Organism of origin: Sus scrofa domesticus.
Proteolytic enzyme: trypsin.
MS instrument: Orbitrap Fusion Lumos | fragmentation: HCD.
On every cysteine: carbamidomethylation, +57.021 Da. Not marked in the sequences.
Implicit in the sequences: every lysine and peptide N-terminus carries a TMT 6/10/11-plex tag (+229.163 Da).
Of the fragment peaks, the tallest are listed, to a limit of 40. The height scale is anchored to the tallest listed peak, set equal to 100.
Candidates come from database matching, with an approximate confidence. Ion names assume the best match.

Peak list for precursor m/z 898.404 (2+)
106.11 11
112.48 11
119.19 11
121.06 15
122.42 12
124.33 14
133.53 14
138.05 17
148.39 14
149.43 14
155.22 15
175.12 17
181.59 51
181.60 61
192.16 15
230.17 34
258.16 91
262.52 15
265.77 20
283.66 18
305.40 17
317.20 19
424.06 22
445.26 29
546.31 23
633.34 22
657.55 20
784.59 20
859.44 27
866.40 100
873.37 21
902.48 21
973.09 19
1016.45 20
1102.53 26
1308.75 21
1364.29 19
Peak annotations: y1 +R at 175.12 | b1 +S at 317.20 | b2 +Q at 445.26 | b3 +T at 546.31 | b4 +S at 633.34 | b6 +PE at 859.44 | b9 +AGD at 1102.53 | y2-CH4SO at 258.16 | y9-CH4SO at 873.37 | prec-CH4SO++ at 866.40 | intact tag at 230.17
Hits:
* SQTSPEAGDEAGDM[Oxidation]R [99%]
Modifications: oxidation on M14
Formula: C67[13C]4H115N20[15N]O31S
Matched intensity: 45%
Backbone bonds with an ion: 7 of 14
Measured neutral mass: 1794.793 Da